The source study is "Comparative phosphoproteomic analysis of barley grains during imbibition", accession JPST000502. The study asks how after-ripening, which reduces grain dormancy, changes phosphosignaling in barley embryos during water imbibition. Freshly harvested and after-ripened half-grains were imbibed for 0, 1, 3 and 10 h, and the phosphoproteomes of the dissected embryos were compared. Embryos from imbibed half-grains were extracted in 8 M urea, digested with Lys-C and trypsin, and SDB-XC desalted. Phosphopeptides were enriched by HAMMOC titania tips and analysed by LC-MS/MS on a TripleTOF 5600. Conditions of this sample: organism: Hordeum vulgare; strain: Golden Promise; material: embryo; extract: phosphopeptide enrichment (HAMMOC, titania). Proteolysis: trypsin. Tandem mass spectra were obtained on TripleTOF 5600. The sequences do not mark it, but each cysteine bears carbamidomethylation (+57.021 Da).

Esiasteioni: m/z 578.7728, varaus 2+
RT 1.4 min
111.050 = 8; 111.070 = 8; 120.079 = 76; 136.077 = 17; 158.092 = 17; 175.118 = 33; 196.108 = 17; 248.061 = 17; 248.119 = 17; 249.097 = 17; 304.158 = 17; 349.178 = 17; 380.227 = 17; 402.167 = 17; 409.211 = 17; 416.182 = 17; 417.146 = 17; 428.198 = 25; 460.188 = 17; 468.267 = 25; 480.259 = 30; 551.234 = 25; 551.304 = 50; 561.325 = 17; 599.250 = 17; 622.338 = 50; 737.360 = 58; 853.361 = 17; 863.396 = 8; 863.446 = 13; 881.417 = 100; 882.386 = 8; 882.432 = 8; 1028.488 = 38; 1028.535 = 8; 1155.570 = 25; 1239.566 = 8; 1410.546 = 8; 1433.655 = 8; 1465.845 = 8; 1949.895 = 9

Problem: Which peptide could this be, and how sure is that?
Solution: {"GAFGSDAAAYAR": "99%"}

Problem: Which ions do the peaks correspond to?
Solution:
* 175.118 = y1
* 480.259 = y4
* 551.304 = y5
* 622.338 = y6
* 737.360 = y7
* 881.417 = y9
* 1028.488 = y10
* 158.092 = y1-NH3
* 863.396 = y9-H2O
* 120.079 = immonium F
* 136.077 = immonium Y

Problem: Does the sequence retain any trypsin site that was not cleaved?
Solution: Missed cleavages: none.

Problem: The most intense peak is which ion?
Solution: The ion at m/z 881.417 is y9, corresponding to the last 9 residues (GSDAAAYAR), charge 1+.

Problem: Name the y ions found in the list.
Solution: y1, y4, y5, y6, y7, y9 and y10.